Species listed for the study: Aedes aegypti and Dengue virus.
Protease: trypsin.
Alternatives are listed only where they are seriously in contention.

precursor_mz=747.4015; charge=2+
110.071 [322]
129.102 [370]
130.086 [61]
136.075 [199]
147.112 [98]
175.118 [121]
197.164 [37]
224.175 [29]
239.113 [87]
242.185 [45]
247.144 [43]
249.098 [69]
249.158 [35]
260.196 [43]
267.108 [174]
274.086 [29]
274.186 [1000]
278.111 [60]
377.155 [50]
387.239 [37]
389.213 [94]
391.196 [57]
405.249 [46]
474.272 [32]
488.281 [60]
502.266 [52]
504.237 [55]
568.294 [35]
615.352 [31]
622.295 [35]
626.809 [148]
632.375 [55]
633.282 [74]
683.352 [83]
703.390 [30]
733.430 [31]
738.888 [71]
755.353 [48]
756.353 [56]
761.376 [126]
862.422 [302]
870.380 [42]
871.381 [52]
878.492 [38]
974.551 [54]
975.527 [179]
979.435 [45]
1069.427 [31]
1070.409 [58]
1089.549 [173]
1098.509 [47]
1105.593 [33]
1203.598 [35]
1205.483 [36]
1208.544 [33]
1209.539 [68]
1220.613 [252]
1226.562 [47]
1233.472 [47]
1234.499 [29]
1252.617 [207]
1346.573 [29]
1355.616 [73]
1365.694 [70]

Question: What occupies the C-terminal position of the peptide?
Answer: Arginine, symbol R.

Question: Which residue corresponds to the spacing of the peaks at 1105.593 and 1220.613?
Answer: Peak-to-peak difference 115.020; matches aspartate (D), residue mass 115.027.

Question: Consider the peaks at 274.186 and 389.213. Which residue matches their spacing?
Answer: Difference 115.027, in line with aspartate (D) (residue mass 115.027).

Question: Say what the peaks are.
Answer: y2 = 274.186 | y7 = 862.422 | b10 = 1220.613 | y10 = 1252.617 | Imm-Y = 136.075 | y9 = 1089.549 | y10²⁺ = 626.809 | y6 = 761.376 | y1 = 175.118 | y3 = 389.213 | y11²⁺ = 683.352 | y5 = 633.282 | prec-NH3²⁺ = 738.888 | y11 = 1365.694 | int. YN = 278.111 | int. LYN = 391.196 | b5 = 632.375 | y4 = 504.237 | b4-NH3 = 502.266 | b3 = 405.249 | b2 = 242.185 | b3-H2O = 387.239 | b9 = 1105.593 | b5-NH3 = 615.352 | b2-H2O = 224.175

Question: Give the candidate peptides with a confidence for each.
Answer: KLYNLTKEDDVR (0.99)

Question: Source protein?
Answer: Small ribosomal subunit protein eS6 (RpS6, Q9U761, Aedes aegypti), residues 143 to 154; it is shared, with other genes numbering 2.

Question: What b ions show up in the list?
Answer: b2, b3, b5, b9 and b10.

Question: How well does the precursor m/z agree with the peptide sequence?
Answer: That is an error of -0.1 ppm, since the calculated m/z is 747.4016.

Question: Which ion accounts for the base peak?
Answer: Peak at m/z 274.186, assigned y2: the last 2 residues (VR), charge 1+.